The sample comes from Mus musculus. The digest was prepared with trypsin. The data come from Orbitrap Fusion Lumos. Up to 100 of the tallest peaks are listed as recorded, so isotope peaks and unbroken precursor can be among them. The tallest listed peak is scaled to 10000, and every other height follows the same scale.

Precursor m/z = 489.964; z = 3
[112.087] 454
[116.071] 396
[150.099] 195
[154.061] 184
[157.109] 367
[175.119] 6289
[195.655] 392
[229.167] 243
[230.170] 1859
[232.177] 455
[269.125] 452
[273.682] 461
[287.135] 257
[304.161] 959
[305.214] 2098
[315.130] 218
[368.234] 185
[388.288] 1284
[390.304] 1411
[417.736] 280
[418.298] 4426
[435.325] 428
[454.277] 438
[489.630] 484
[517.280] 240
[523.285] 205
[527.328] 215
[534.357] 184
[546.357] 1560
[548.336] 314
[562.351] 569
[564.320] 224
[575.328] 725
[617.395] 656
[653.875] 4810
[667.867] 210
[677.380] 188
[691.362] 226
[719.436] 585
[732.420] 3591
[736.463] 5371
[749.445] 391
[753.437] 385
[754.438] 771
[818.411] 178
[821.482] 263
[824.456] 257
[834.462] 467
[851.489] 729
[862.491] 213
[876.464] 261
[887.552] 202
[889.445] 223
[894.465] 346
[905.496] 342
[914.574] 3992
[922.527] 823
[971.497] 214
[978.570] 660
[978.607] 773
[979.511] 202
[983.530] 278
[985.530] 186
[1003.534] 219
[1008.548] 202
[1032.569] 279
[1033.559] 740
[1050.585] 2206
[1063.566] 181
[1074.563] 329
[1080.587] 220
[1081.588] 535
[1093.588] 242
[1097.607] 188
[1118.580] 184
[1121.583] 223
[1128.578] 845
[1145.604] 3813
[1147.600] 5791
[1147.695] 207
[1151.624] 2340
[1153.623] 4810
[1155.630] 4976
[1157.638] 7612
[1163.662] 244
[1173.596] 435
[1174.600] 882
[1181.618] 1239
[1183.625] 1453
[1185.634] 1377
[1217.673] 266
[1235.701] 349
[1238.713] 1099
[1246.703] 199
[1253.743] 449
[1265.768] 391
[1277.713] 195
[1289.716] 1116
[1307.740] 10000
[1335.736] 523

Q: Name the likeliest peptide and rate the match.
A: (+304.21)-IQADK(+304.21)ER, very strong

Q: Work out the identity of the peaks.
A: 175.12: y1 +R, 304.16: y2 +E, 736.46: y3 +K(+304.21), 851.49: y4 +D, 922.53: y5 +A, 1050.59: y6 +Q, 418.30: b1 +(+304.21)-I, 546.36: b2 +Q, 617.40: b3 +A, 732.42: b4 +D, 157.11: y1-H2O, 287.14: y2-NH3, 719.44: y3-NH3, 834.46: y4-NH3, 417.74: y4-NH3^2, 905.50: y5-NH3, 1032.57: y6-H2O, 1033.56: y6-NH3, 517.28: y6-NH3^2, 1147.70: b5-NH3, 390.30: a1, 315.13: internal QAD, 677.38: internal DK(+304.21)E, 112.09: imm(R-NH3), 305.21: cleaved tag

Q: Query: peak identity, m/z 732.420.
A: The ion b4 accounts for m/z 732.420: the first 4 residues (IQAD), charge 1+.